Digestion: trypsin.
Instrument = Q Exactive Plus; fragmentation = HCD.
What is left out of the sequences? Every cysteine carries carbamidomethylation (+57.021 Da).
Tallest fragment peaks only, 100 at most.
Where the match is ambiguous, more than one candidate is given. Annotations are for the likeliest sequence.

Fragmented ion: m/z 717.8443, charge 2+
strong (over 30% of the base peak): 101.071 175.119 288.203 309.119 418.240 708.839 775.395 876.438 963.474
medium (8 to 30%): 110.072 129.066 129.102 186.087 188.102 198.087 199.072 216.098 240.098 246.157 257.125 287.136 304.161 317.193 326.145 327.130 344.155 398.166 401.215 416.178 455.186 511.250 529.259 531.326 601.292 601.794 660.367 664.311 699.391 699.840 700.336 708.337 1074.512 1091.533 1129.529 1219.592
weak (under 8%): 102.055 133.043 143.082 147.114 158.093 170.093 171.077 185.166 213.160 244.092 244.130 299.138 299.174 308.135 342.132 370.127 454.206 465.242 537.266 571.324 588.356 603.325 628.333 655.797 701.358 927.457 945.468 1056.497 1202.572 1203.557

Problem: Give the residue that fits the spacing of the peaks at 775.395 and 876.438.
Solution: Subtraction gives 101.043, which matches the residue mass of threonine (T) (101.048).

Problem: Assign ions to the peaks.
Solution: 175.119 -> y1 | 246.157 -> y2 | 317.193 -> y3 | 418.240 -> y4 | 531.326 -> y5 | 660.367 -> y6 | 775.395 -> y7 | 876.438 -> y8 | 963.474 -> y9 | 1091.533 -> y10 | 1219.592 -> y11 | 216.098 -> b2 | 344.155 -> b3 | 158.093 -> y1-NH3 | 401.215 -> y4-NH3 | 945.468 -> y9-H2O | 1074.512 -> y10-NH3 | 537.266 -> y10-H2O++ | 1202.572 -> y11-NH3 | 601.292 -> y11-H2O++ | 198.087 -> b2-H2O | 199.072 -> b2-NH3 | 326.145 -> b3-H2O | 327.130 -> b3-NH3 | 454.206 -> b4-H2O | 455.186 -> b4-NH3 | 101.071 -> a1 | 188.102 -> a2 | 708.839 -> prec-H2O++ | 143.082 -> int AA | 244.130 -> int TAA | 257.125 -> int QQ | 102.055 -> immonium E | 601.794 -> y11-H2O++ isotope

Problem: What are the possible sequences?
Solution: QSQQSTDELTAAR (prob. 99%)

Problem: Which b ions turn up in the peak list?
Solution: b2 and b3.